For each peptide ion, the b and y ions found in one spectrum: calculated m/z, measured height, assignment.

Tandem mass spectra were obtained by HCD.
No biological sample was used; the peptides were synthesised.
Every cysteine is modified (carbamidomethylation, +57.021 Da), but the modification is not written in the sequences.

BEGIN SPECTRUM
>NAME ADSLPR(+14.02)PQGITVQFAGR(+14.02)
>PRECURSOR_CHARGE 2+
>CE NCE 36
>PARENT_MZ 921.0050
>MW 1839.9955
m/e	Int. [%]	annotation
189.13	14	y1
274.10	16	b3
594.33	4	y11^2
691.39	3	y6
727.91	6	y13^2
784.46	4	y14^2
792.44	6	y7
827.97	100	y15^2
962.54	15	y9
1090.60	4	y10
1150.62	4	b11
1187.65	52	y11
1249.69	5	b12
1377.75	4	b13
END SPECTRUM

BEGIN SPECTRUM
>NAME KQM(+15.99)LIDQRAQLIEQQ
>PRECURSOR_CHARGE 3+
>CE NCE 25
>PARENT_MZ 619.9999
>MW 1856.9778
m/e	Int. [%]	annotation
147.08	47	y1
275.14	10	y2
404.18	6	y3
515.28	2	b8^2
517.26	2	y4
550.80	2	b9^2
614.83	20	b10^2
630.36	3	b5
671.37	52	b11^2
727.91	100	b12^2
745.39	6	b6
792.43	76	b13^2
856.46	60	b14^2
END SPECTRUM

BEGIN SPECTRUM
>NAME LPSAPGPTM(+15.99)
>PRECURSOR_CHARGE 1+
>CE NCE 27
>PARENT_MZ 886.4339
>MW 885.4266
m/e	Int. [%]	annotation
364.15	7	y3
369.21	2	b4
421.18	3	y4
466.27	2	b5
518.23	100	y5
523.29	4	b6
589.27	11	y6
676.30	2	y7
721.39	4	b8
773.35	5	y8
END SPECTRUM

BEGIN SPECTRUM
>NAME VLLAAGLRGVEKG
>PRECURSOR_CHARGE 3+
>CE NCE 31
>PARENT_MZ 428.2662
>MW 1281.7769
m/e	Int. [%]	annotation
204.13	22	y2
213.16	44	b2
326.24	3	b3
333.18	5	y3
408.24	6	y8^2
443.76	31	y9^2
479.28	70	y10^2
489.27	2	y5
535.82	100	y11^2
592.36	21	y12^2
645.37	3	y6
758.45	3	y7
815.47	16	y8
851.55	1	b9
886.51	32	y9
957.55	27	y10
END SPECTRUM

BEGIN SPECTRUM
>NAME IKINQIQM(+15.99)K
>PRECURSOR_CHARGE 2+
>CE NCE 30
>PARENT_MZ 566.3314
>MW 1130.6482
m/e	Int. [%]	annotation
147.11	51	y1
242.19	7	b2
294.15	58	y2
422.21	45	y3
469.31	26	b4
509.79	100	y8^2
535.29	58	y4
597.37	37	b5
663.35	86	y5
710.46	25	b6
838.51	12	b7
1018.57	38	y8
END SPECTRUM

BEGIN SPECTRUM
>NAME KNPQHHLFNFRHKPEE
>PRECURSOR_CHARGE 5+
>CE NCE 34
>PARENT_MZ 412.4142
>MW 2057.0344
m/e	Int. [%]	annotation
148.06	100	y1
243.15	16	b2
277.10	9	y2
340.20	12	b3
371.69	16	b6^2
374.16	81	y3
398.21	7	y6^2
428.23	7	b7^2
471.74	14	y7^2
485.25	30	y11^3
502.25	14	y4
519.60	7	b12^3
528.76	35	y8^2
530.94	16	y12^3
602.30	40	y9^2
605.32	14	b5
658.84	23	y10^2
727.37	16	y11^2
795.41	5	y6
1056.52	5	y8
END SPECTRUM

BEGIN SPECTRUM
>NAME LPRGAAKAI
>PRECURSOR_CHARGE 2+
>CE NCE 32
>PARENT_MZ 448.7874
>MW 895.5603
m/e	Int. [%]	annotation
132.10	24	y1
203.14	33	y2
331.23	4	y3
347.72	22	b7^2
367.25	4	b3
383.24	100	b8^2
392.25	27	y8^2
495.30	9	b5
566.34	59	b6
686.43	1	y7
694.44	70	b7
765.47	14	b8
783.48	15	y8
END SPECTRUM